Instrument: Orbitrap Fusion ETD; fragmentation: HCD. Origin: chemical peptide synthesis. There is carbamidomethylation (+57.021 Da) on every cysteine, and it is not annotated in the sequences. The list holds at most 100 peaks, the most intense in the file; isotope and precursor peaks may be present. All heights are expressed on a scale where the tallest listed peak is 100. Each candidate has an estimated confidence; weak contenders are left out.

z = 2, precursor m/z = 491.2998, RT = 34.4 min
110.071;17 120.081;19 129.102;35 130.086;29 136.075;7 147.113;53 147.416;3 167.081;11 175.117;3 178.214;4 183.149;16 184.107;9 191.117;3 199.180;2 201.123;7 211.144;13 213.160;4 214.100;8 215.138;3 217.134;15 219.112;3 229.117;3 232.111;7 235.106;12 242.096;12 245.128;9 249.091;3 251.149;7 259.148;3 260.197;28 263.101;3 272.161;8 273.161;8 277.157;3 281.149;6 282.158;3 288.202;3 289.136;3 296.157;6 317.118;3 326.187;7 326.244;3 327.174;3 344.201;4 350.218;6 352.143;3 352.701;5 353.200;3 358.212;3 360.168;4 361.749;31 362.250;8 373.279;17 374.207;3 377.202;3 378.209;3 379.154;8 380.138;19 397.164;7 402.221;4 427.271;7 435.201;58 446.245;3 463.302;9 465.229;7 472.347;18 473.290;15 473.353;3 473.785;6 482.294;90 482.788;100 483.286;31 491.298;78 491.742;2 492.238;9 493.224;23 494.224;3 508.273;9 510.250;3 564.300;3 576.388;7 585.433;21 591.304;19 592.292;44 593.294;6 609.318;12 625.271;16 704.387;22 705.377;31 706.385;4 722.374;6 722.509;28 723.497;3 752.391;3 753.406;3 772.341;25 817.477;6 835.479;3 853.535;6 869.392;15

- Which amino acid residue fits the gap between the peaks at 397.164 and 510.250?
  The gap comes to 113.086. The residue that fits is leucine or isoleucine (L/I), residue mass 113.084.

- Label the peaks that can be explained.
  m/z 147.113: y_1 +K
m/z 260.197: y_2 +L
m/z 373.279: y_3 +L
m/z 472.347: y_4 +V
m/z 585.433: y_5 +L
m/z 361.749: y_6 2+ +H
m/z 853.535: y_7 +M
m/z 427.271: y_7 2+
m/z 397.164: b_3 +QMH
m/z 510.250: b_4 +L
m/z 609.318: b_5 +V
m/z 835.479: b_7 +LL
m/z 129.102: y_1-H2O
m/z 130.086: y_1-NH3
m/z 242.096: b_2-H2O
m/z 379.154: b_3-H2O
m/z 380.138: b_3-NH3
m/z 493.224: b_4-NH3
m/z 591.304: b_5-H2O
m/z 592.292: b_5-NH3
m/z 296.157: b_5-H2O 2+
m/z 704.387: b_6-H2O
m/z 705.377: b_6-NH3
m/z 352.701: b_6-H2O 2+
m/z 817.477: b_7-H2O
m/z 232.111: a_2
m/z 482.294: precursor-H2O 2+
m/z 482.788: precursor-NH3 2+
m/z 491.298: precursor 2+
m/z 213.160: LV internal
m/z 251.149: HL internal
m/z 326.244: LVL internal
m/z 350.218: HLV internal
m/z 463.302: HLVL internal
m/z 110.071: immonium H
m/z 353.200: b_6-H2O 2+ iso1
m/z 362.250: y_6 2+ iso1
m/z 473.353: y_4 iso1
m/z 483.286: precursor-NH3 2+ iso1
m/z 494.224: b_4-NH3 iso1
m/z 593.294: b_5-NH3 iso1
m/z 706.385: b_6-NH3 iso1

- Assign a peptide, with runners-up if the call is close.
  QMHLVLLK
Match confidence: confident, 99%
Lower-ranked matches: none in contention